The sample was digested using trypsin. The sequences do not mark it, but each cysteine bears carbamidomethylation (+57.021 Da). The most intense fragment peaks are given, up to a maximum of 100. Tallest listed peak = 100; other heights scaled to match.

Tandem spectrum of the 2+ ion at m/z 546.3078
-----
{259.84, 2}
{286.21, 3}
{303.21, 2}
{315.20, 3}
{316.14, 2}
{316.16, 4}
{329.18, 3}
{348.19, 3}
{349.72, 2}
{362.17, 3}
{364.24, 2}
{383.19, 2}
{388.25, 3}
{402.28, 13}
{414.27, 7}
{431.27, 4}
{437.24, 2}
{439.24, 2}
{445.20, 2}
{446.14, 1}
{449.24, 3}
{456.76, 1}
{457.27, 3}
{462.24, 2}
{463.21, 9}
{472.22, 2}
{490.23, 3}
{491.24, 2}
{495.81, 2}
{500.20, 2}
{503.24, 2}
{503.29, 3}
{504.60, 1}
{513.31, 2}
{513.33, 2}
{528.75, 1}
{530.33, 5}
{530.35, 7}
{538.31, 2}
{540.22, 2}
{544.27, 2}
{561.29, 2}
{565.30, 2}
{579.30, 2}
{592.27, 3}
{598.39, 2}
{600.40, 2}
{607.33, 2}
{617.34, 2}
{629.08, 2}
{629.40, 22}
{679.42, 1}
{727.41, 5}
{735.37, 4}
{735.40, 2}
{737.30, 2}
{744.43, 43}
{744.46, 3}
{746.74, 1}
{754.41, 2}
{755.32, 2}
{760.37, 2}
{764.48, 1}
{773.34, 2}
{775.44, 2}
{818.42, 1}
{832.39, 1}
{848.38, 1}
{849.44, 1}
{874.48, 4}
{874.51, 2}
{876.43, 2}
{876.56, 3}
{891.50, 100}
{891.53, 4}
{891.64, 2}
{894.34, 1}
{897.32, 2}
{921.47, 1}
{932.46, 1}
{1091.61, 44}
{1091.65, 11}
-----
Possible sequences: {"SIFDVQVKR": "moderate, 70%", "SLFDVQVKR": "very weak, 25%"}
Fragment assignments for the leading candidate:
303.21  y2
315.20  y5²⁺
348.19  b3
362.17  int FDV
402.28  y3
437.24  y7-H2O²⁺
445.20  b4-H2O
463.21  b4
490.23  int FDVQ
513.31  y4-NH3
530.35  y4
544.27  b5-H2O
629.40  y5
727.41  y6-NH3
744.43  y6
874.48  y7-NH3
891.50  y7
1091.61  precursor